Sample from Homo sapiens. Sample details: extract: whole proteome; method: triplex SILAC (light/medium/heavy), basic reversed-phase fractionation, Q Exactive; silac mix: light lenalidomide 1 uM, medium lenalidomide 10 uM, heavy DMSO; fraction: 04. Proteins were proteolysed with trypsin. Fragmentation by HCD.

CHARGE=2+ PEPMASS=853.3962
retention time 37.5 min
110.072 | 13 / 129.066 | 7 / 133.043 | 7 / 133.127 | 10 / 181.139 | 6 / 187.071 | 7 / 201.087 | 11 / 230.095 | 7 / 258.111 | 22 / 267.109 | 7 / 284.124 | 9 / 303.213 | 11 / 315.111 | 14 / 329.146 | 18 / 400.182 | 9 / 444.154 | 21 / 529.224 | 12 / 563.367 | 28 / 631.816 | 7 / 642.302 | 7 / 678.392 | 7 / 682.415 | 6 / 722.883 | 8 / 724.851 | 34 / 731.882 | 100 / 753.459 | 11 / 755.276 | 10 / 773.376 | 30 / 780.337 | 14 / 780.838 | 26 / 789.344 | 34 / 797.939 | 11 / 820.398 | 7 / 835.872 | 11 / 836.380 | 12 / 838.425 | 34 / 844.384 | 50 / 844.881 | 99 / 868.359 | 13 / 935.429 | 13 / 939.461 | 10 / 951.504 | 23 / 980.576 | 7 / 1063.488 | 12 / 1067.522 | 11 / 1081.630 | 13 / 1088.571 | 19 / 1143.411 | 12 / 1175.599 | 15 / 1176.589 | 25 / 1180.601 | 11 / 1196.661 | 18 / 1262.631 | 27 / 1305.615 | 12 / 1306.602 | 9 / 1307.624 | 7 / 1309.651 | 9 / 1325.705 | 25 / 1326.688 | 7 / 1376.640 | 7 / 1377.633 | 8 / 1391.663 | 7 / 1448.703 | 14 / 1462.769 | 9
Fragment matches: 303.213 is y2+ +RK; 563.367 is y4+ +FI; 678.392 is y5+ +D; 838.425 is y6+ +C(+57.02); 951.504 is y7+ +I; 1088.571 is y8+ +H; 1175.599 is y9+ +S; 1262.631 is y10+ +S; 631.816 is y10++; 1391.663 is y11+ +E; 1448.703 is y12+ +G; 724.851 is y12++; 773.376 is y13++ +P; 315.111 is b3+ +C(+57.02)PG; 444.154 is b4+ +E; 755.276 is b7+ +SSH; 868.359 is b8+ +I; 1143.411 is b10+ +C(+57.02)D; 780.337 is b13++ +FIR; 133.043 is a1+; 230.095 is a2+; 844.384 is precursor-H2O++; 844.881 is precursor-NH3++; 187.071 is int GE; 284.124 is int PGE; 110.072 is imm(H); 780.838 is b13++ isotope
Hits:
#1 C(+57.02)PGESSHIC(+57.02)DFIRK	0.99
Modified residues: carbamidomethylation on C1 and carbamidomethylation on C9 | Monoisotopic mass: 1704.7712 Da | Mass error: +3.9 ppm | Taxon: Homo sapiens | Measured neutral mass: 1704.778 Da